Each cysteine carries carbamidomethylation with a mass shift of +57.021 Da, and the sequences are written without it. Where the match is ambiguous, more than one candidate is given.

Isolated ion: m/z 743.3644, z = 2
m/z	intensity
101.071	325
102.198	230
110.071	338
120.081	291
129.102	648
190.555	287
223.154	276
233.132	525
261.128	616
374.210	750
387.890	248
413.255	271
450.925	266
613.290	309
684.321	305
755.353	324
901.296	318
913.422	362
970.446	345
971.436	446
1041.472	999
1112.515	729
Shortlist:
#1 M(ox)LLAAGSAASGNNHR: secure
Modifications: oxidation on M1
Chemical formula: C59H100N22O21S
Calculated monoisotopic mass: 1484.7154 Da
Explained intensity: 57%
From protein: Transcription initiation factor TFIID subunit 1 (TAF1, P21675)
Taxon: Homo sapiens
Fragment assignments:
101.071	325	unknown
102.198	230	unknown
110.071	338	imm H
120.081	291	unknown
129.102	648	unknown
190.555	287	unknown
223.154	276	unknown
233.132	525	a2
261.128	616	b2
374.210	750	b3
387.890	248	unknown
413.255	271	unknown
450.925	266	unknown
613.290	309	unknown
684.321	305	y6
755.353	324	y7
901.296	318	unknown
913.422	362	y9
970.446	345	y10
971.436	446	unknown
1041.472	999	y11
1112.515	729	y12

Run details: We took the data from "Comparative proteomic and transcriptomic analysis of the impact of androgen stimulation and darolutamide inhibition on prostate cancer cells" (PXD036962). Sample source (organism): Homo sapiens. Sample details: strain: VCaP; material: prostate cancer cell line. Protease used: trypsin. Measured on Q Exactive Plus (HCD).